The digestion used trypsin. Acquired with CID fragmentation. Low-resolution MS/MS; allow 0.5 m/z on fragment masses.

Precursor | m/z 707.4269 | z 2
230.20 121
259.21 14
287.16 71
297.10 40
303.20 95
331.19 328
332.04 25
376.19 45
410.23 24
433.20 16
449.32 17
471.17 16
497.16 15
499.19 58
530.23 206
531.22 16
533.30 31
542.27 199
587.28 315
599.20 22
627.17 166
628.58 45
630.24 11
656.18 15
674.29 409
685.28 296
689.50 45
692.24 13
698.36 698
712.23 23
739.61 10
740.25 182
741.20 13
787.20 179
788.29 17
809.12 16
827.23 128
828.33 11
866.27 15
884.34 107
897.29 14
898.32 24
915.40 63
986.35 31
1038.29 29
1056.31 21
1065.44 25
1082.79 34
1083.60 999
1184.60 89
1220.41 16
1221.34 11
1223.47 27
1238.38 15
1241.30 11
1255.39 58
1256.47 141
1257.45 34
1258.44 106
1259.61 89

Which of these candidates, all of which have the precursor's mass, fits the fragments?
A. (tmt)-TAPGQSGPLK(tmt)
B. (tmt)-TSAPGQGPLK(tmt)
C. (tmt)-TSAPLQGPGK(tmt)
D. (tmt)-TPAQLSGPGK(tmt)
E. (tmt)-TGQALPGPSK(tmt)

Choice D ((tmt)-TPAQLSGPGK(tmt)). How many b and y ions match? 8 for A, 7 for B, 12 for C, 17 for D and 9 for E.

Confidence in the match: confident
Interpreted peaks:
y9	1083.60
parent-H2O²⁺	698.36
y5	674.29
b1	331.19
y4	587.28
y3	530.23
y9²⁺	542.27
b5	740.25
y6	787.20
b4	627.17
b6	827.23
b7	884.34
a1	303.20
y7	915.40
b3	499.19
y1	376.19
y9-H2O²⁺	533.30
y8	986.35
b9	1038.29
y9-H2O	1065.44
y7-NH3	898.32
b2-H2O	410.23
a4	599.20
y6 M+1	788.29
y2	433.20
y3 M+1	531.22
b5 M+1	741.20
b6 M+1	828.33